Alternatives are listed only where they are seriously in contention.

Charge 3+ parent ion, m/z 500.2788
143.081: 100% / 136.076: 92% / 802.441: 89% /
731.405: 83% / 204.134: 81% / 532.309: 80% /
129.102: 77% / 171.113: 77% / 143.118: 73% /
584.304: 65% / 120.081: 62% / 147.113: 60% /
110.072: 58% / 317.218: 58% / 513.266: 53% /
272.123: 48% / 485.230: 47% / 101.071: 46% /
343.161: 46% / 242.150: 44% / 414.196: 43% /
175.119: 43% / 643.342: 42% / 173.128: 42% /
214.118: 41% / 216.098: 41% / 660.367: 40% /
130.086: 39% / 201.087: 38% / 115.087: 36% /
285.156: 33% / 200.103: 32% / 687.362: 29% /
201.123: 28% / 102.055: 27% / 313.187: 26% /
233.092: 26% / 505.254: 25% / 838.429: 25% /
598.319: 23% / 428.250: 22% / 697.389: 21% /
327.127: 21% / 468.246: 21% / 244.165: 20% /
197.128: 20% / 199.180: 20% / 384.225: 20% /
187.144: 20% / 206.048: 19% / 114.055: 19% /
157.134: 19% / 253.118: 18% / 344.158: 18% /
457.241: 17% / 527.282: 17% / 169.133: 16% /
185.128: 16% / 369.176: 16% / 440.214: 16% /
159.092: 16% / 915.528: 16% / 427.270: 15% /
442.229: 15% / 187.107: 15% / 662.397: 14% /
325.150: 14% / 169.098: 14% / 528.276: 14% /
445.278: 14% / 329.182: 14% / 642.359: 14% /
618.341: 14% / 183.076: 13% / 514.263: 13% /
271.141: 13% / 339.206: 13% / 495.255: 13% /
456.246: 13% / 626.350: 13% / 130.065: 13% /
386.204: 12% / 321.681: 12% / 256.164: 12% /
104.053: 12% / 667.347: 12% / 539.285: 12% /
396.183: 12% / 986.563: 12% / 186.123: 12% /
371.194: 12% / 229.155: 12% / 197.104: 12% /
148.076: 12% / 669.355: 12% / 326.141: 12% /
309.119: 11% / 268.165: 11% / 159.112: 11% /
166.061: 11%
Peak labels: 147.113 [y1 +K]; 204.134 [y2 +G]; 317.218 [y3 +L]; 159.112 [y3(2+)]; 445.278 [y4 +Q]; 532.309 [y5 +S]; 660.367 [y6 +Q]; 731.405 [y7 +A]; 802.441 [y8 +A]; 915.528 [y9 +L]; 986.563 [y10 +A]; 171.113 [b2 +VA]; 242.150 [b3 +A]; 313.187 [b4 +A]; 384.225 [b5 +A]; 513.266 [b6 +E]; 584.304 [b7 +A]; 697.389 [b8 +L]; 129.102 [y1-H2O]; 130.086 [y1-NH3]; 186.123 [y2-H2O]; 187.107 [y2-NH3]; 427.270 [y4-H2O]; 428.250 [y4-NH3]; 642.359 [y6-H2O]; 643.342 [y6-NH3]; 321.681 [y6-H2O(2+)]; 495.255 [b6-H2O]; 143.118 [a2]; 214.118 [internal AAA]; 256.164 [internal ALA]; 271.141 [internal AAQ]; 272.123 [internal AAE]; 285.156 [internal AAAA]; 329.182 [internal SQL]; 343.161 [internal AAAE]; 344.158 [internal QSQ]; 386.204 [internal SQLG]; 457.241 [internal QSQL]; 101.071 [Q immonium]; 102.055 [E immonium]
Peptide matches:
#1 VAAAAEALAAQSQLGK 0.99
Modified residues: none | Formula: C64H111N19O22 | Monoisotopic mass: 1497.8151 Da | Precursor error: -0.4 ppm | Matched intensity: 52% | From protein: Nucleolar MIF4G domain-containing protein 1 homolog (CG9004, Q9W020) | Residues: 45-60 | Observed mass: 1497.815 Da

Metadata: The sample originates from Drosophila melanogaster. Digestion protease: trypsin. These are HCD spectra acquired on Q Exactive.